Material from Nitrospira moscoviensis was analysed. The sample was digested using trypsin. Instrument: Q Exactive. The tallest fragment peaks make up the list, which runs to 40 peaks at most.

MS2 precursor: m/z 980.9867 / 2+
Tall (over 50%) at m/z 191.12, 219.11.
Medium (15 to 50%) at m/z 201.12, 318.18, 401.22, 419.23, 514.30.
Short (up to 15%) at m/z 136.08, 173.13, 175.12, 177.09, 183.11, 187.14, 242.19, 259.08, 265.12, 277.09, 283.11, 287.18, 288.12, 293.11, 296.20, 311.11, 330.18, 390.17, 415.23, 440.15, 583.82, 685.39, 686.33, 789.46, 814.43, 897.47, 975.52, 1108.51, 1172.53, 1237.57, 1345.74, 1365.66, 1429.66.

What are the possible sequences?
AFVTLKEGEKLEM(ox)YESA (very high, 99%)

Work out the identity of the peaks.
immonium Y (136.08), int. VT-28 (173.13), y2 (177.09), int. VT-18 (183.11), a2 (191.12), int. VT (201.12), b2 (219.11), int. LK (242.19), int. EM(ox)-18 (259.08), int. YE-28 (265.12), int. EM(ox) (277.09), int. M(ox)Y-28 (283.11), y3-18 (288.12), int. YE (293.11), int. M(ox)Y (311.11), b3 (318.18), int. LEM(ox) (390.17), b4-18 (401.22), b8-17^2+ (415.23), b4 (419.23), int. EM(ox)Y (440.15), b5-18 (514.30), b7 (789.46), b9 (975.52), y10-64 (1108.51), y10 (1172.53), b12 (1345.74), y12-64 (1365.66), y12 (1429.66)